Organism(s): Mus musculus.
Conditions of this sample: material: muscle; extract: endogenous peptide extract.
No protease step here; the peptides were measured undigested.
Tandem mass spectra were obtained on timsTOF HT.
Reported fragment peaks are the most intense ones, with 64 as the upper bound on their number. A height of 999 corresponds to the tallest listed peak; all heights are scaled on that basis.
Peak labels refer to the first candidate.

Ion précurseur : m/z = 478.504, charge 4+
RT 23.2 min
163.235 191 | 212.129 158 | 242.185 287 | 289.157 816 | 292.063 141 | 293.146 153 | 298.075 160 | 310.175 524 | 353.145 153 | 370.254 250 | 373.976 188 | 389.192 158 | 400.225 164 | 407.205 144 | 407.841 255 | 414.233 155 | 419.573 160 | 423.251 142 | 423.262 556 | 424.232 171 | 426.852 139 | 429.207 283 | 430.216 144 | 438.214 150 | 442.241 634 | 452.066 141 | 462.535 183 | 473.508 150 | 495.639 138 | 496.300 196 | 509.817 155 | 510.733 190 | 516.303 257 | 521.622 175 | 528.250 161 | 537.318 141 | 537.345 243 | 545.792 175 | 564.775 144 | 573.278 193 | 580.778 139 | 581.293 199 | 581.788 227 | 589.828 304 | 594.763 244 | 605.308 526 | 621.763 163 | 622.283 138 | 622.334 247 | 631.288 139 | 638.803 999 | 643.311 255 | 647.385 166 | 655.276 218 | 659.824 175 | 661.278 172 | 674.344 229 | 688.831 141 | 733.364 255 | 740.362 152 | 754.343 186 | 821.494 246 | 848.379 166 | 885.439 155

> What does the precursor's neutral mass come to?
From (m/z − 1.00728) × 4 we get 1909.987 Da.

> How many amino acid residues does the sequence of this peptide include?
16 residues.

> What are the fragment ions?
310.175 y2; 423.262 y3; 589.828 y10²⁺; 442.241 b4; 605.308 b5; 733.364 b6; 848.379 b7; 581.293 b10²⁺; 638.803 b11²⁺; 293.146 y2-NH3; 424.232 b4-H2O

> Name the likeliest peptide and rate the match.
{"GLRDYQDNKADVILKY": "99%"}

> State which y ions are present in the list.
y2, y3 and y10.

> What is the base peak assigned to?
Identity of m/z 638.803: b11²⁺ - the first 11 residues (GLRDYQDNKAD), charge 2+.

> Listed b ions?
b4, b5, b6, b7, b10 and b11.